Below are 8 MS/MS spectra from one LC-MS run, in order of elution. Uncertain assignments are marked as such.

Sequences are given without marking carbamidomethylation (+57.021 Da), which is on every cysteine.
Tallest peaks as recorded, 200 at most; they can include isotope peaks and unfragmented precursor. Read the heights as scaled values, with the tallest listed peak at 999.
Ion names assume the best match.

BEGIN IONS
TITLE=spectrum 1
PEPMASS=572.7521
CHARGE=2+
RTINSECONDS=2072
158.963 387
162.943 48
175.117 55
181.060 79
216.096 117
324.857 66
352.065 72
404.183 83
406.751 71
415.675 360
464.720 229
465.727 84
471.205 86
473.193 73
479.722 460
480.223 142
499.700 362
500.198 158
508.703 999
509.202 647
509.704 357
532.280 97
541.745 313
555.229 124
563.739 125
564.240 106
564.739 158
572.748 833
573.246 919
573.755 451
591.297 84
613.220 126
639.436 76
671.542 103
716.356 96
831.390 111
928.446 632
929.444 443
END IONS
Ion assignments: nothing assigned
Interpretation: no reliable match

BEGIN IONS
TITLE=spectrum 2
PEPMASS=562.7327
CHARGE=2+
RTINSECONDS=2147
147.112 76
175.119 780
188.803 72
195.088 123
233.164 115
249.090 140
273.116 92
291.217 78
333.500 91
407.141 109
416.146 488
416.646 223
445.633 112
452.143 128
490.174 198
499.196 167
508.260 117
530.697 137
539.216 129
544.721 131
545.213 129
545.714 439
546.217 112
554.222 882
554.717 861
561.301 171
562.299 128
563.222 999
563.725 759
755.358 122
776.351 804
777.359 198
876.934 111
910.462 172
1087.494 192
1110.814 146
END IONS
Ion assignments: nothing assigned
Interpretation: unassigned

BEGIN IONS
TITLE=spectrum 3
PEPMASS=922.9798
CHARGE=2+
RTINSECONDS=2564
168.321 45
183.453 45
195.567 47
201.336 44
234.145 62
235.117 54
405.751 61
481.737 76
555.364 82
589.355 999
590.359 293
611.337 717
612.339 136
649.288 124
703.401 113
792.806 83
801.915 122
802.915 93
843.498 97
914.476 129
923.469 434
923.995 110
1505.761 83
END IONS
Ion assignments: nothing assigned
Interpretation: no confident match

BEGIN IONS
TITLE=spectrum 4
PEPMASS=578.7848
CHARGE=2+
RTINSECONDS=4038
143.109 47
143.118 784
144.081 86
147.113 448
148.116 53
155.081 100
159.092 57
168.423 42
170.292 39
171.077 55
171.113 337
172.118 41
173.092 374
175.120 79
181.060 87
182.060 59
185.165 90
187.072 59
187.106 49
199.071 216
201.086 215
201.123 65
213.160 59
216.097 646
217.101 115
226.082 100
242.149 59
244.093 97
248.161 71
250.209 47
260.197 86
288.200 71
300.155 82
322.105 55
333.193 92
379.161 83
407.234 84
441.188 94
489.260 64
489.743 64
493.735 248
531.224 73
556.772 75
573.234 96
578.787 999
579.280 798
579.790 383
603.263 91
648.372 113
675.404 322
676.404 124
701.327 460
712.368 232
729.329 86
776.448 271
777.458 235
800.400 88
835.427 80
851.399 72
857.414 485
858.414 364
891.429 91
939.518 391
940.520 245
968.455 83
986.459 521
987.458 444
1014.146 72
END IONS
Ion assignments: nothing assigned
Interpretation: none found

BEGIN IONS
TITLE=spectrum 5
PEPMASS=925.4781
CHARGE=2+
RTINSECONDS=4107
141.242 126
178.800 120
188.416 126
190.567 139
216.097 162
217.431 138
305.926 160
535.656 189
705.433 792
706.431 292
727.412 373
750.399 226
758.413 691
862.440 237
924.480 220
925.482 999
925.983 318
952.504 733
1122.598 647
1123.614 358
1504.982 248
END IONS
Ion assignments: nothing assigned
Interpretation: no confident match

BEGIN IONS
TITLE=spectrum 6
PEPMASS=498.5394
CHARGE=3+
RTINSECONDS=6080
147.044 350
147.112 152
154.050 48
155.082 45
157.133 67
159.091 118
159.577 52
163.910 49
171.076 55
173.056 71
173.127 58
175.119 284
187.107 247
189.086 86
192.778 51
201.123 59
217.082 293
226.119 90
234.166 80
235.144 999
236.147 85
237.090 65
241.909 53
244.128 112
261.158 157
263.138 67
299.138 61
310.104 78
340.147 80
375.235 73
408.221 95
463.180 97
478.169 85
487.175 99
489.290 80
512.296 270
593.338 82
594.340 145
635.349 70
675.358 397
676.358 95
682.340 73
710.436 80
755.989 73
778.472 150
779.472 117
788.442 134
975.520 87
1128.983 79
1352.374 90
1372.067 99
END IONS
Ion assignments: nothing assigned
Interpretation: no confident match

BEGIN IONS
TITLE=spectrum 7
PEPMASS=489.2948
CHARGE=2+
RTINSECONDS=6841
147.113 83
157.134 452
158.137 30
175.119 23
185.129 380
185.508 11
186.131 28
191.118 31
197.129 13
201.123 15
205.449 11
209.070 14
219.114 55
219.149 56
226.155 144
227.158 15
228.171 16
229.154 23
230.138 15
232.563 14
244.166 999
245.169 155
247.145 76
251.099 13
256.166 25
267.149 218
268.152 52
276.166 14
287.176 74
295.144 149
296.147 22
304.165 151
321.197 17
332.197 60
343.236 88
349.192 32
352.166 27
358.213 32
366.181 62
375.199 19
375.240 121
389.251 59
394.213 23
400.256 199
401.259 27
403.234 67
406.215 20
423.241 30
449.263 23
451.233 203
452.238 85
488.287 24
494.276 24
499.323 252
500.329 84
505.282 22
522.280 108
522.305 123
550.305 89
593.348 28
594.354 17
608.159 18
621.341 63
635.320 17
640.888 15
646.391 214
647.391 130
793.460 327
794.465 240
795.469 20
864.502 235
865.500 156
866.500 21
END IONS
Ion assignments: nothing assigned
Interpretation: unidentified

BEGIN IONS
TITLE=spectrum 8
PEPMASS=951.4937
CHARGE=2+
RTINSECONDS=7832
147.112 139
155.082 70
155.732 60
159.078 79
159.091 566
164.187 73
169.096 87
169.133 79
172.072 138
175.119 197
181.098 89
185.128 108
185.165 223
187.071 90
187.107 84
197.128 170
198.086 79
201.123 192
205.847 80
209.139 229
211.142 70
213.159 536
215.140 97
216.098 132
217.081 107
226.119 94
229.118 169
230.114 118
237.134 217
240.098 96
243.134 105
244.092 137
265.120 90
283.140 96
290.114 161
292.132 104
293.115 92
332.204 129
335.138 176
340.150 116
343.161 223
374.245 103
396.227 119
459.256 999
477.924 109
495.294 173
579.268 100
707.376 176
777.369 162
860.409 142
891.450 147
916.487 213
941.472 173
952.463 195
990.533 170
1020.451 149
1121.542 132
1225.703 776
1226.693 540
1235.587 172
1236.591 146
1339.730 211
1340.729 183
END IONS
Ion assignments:
147.112	y1
374.245	y3
916.487	y7
1225.703	y10
1339.730	y11
172.072	b2
335.138	b3
343.161	internal EVN
159.091	Imm-W
1340.729	y11 iso1
Interpretation: GNYEVNPVLWQDLLNK (prob. 0.75)

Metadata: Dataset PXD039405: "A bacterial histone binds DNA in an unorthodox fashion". Sample details: organism: Bdellovibrio bacteriovorus; material: cells; extract: whole cell extract; method: Q Exactive, HCD, 120 min gradient. The digestion used trypsin. Tandem mass spectra were obtained by HCD.